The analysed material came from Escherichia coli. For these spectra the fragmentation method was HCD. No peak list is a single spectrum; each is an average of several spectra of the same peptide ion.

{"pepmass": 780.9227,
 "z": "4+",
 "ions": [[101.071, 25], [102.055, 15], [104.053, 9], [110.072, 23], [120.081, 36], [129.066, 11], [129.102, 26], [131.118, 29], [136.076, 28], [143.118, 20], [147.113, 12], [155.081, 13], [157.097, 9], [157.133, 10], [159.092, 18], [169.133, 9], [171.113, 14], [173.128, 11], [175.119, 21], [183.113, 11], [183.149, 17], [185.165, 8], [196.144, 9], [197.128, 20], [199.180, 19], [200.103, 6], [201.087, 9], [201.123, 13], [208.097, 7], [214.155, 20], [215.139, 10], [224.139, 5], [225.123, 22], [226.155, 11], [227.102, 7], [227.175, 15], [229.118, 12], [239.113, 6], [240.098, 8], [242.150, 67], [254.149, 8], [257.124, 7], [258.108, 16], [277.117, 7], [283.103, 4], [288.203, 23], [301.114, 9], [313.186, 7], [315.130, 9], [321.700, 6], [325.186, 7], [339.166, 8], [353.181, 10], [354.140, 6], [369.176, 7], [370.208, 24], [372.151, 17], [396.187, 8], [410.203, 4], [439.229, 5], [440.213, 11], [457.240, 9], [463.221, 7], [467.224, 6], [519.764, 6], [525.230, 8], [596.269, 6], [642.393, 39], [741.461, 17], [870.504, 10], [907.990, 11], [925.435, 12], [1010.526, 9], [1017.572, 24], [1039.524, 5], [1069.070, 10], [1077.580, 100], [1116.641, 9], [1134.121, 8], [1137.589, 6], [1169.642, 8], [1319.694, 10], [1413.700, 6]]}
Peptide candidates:
* LQQLGGGEAIPLEGREENIVFEVPKELR, probability 0.99
Molecular formula: C138H226N38O44
Monoisotopic mass: 3119.6615 Da
Bonds covered: 14 of 27
Protein's organism: Escherichia coli
Peaks accounted for:
| m/z | ion |
|---|---|
| 101.071 | Q immonium |
| 102.055 | E immonium |
| 120.081 | F immonium |
| 143.118 | internal-LG-CO |
| 169.133 | internal-VP-CO |
| 171.113 | internal-LG |
| 175.119 | y1 |
| 197.128 | internal-VP |
| 201.087 | internal-EA |
| 201.123 | internal-EV-CO |
| 214.155 | a2 |
| 224.139 | b2-H2O |
| 225.123 | b2-NH3 |
| 226.155 | internal-PK |
| 229.118 | internal-EV |
| 240.098 | internal-GEA-H2O |
| 242.150 | b2 |
| 257.124 | internal-QQ |
| 258.108 | internal-GEA |
| 277.117 | internal-FE |
| 288.203 | y2 |
| 301.114 | internal-GGGE |
| 313.186 | y5-NH3²⁺ |
| 315.130 | internal-GGEA |
| 321.700 | y5²⁺ |
| 353.181 | b3-NH3 |
| 370.208 | b3 |
| 642.393 | y5 |
| 741.461 | y6 |
| 870.504 | y7 |
| 907.990 | y15²⁺ |
| 1017.572 | y8 |
| 1069.070 | y18-NH3²⁺ |
| 1077.580 | y18²⁺ |
| 1116.641 | y9 |
| 1134.121 | y19²⁺ |
| 1169.642 | y20²⁺ |
| 1319.694 | y24²⁺ |